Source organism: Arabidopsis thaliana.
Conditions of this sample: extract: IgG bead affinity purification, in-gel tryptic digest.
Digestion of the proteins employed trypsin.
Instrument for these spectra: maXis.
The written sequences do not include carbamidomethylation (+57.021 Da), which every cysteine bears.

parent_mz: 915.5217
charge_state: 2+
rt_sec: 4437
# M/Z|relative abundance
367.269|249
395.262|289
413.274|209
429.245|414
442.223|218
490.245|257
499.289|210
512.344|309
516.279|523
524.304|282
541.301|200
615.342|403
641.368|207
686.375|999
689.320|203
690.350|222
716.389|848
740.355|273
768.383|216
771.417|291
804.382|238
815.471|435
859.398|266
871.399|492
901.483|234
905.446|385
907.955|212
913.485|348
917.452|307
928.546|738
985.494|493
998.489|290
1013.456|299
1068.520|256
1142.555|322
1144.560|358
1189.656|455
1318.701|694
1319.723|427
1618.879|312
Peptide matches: {"VLSIVENFLVTVSNAPK": "99%"}
Mass error: -0.5 ppm
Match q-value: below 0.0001
Precursor neutral mass: 1829.029 Da
Stretches of unproven order: V1-I4, N7-F8, N14-K17
Annotation:
| m/z | ion |
|---|---|
| 716.389 | y7 |
| 928.546 | y9 |
| 1318.701 | y12 |
| 516.279 | y5 |
| 1189.656 | y11 |
| 815.471 | y8 |
| 429.245 | y4 |
| 615.342 | y6 |
| 512.344 | b5 |
| 395.262 | b4-H2O |
| 413.274 | b4 |